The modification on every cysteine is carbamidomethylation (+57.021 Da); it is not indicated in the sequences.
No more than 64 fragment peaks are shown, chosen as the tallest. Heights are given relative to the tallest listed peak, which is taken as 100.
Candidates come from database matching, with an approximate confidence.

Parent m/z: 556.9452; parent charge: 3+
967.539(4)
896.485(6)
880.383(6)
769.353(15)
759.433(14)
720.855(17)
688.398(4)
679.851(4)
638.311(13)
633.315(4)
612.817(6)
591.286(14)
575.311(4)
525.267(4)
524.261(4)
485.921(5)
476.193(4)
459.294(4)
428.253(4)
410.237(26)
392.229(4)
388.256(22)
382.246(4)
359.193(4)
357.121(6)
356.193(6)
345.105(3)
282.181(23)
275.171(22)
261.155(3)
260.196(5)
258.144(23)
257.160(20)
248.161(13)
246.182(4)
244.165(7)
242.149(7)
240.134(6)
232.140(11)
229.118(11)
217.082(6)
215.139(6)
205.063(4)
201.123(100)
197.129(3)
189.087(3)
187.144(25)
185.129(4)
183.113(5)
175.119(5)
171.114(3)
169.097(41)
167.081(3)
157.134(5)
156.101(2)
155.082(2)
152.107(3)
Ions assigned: 246.182 y2 +VK, 575.311 y5 +SQN, 688.398 y6 +L, 759.433 y7 +A, 896.485 y8 +H, 967.539 y9 +A, 612.817 y11^2 +EQ, 720.855 y13^2 +SE, 229.118 b2 +DL, 591.286 b11^2, 201.123 a2
First choice: DLSEEQAHALSQNVK
Reliability: secure
Explained intensity: 31%
Bonds covered: 9 of 14
From protein: Spermidine dehydrogenase, SpdH (spdH, Q9HXS8)
Protein's organism: Pseudomonas aeruginosa

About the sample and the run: Sample: Pseudomonas aeruginosa PAO1. Cell pellets lysed in HEPES/SDS, benzonase, DTT/iodoacetamide, magnetic bead (SP3-like) clean-up, trypsin digestion; C18 nanoLC 240-min gradient on Q Exactive, DDA top10 and DIA 24 m/z windows. Sample details: material: cells; medium: M9 minimal medium; time: 16 h (mid-log phase). Digestion protease: trypsin. Acquisition instrument: Q Exactive.